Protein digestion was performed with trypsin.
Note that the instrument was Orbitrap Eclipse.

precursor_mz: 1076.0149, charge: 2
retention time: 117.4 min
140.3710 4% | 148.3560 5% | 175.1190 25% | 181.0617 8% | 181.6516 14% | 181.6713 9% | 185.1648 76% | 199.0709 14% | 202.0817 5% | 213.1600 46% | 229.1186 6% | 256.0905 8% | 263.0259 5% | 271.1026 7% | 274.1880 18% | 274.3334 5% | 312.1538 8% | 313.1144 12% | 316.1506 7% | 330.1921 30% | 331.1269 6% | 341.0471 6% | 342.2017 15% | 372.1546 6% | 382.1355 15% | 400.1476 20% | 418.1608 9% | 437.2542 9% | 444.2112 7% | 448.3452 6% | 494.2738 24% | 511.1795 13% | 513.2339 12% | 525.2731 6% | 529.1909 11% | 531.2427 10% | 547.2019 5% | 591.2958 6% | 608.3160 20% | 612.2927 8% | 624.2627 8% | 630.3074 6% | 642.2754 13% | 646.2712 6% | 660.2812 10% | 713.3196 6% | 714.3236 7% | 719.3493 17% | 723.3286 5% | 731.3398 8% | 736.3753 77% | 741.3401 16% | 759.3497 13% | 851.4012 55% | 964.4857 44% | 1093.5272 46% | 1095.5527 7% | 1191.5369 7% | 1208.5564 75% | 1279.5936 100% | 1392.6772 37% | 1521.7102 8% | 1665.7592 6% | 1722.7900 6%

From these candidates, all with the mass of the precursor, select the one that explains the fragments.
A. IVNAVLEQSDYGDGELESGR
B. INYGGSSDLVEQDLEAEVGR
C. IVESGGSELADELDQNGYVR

Option: C; peptide: IVESGGSELADELDQNGYVR.

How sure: 99%
Fragment matches: y1 = 175.1190, y2 = 274.1880, y3 = 437.2542, y4 = 494.2738, y5 = 608.3160, y6 = 736.3753, y7 = 851.4012, y8 = 964.4857, y9 = 1093.5272, y10 = 1208.5564, y11 = 1279.5936, y12 = 1392.6772, y13 = 1521.7102, y15 = 1665.7592, y16 = 1722.7900, b2 = 213.1600, b3 = 342.2017, b7 = 630.3074, b8 = 759.3497, y6-NH3 = 719.3493, y10-NH3 = 1191.5369, b8-H2O = 741.3401, a2 = 185.1648, SGG internal = 202.0817, VE internal = 229.1186, VES internal = 316.1506, ESGG internal = 331.1269